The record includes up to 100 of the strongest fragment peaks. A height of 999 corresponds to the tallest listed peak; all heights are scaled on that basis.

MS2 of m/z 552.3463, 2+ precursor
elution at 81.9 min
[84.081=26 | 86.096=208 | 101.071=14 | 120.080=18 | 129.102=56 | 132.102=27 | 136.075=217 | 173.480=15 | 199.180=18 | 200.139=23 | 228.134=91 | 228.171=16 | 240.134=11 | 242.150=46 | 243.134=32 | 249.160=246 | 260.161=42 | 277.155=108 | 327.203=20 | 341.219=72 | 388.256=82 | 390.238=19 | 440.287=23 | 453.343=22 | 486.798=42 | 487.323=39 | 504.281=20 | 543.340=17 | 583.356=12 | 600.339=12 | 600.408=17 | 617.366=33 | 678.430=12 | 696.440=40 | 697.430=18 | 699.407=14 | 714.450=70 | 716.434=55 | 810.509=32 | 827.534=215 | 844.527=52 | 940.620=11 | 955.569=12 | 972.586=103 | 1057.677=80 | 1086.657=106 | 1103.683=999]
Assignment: YILNLVKQI (prob. 0.99)
Elemental formula: C53H90N12O13
Error: +2.7 ppm
Backbone bonds with an ion: 8 of 8
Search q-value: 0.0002
Observed mass: 1102.678 Da
Order taken from the database: none
Identified fragments: 1103.683 prec, 249.160 a2, 136.075 immonium Y, 827.534 y7, 86.096 immonium L/I, 277.155 b2, 972.586 b8, 228.134 internal LN, 388.256 y3, 341.219 internal ILN, 714.450 y6, 716.434 b6, 844.527 b7, 242.150 y2-18, 486.798 b8(2+), 260.161 y2, 487.323 y4, 617.366 b5, 810.509 y7-17, 243.134 y2-17, 132.102 y1, 84.081 immonium K-17, 440.287 internal LNLV, 200.139 internal LN-28, 327.203 internal NLV, 504.281 b4, 390.238 b3, 697.430 y6-17, 600.408 y5, 543.340 prec-18(2+), 228.171 internal VK, 699.407 b6-17, 101.071 immonium Q, 955.569 b8-17, 600.339 b5-17, 940.620 y8

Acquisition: Species sampled: Homo sapiens. Conditions of this sample: run type: fraction series; strain: SK-N-MC expressing HLA-A*02:01; material: cells; health: Ewing sarcoma; treatment: untreated; extract: HLA class I peptides (bb7.2 immunoprecipitation); fraction: 4. The peptides under study were measured in the absence of a protease digestion step. The peptides were measured on Orbitrap Fusion.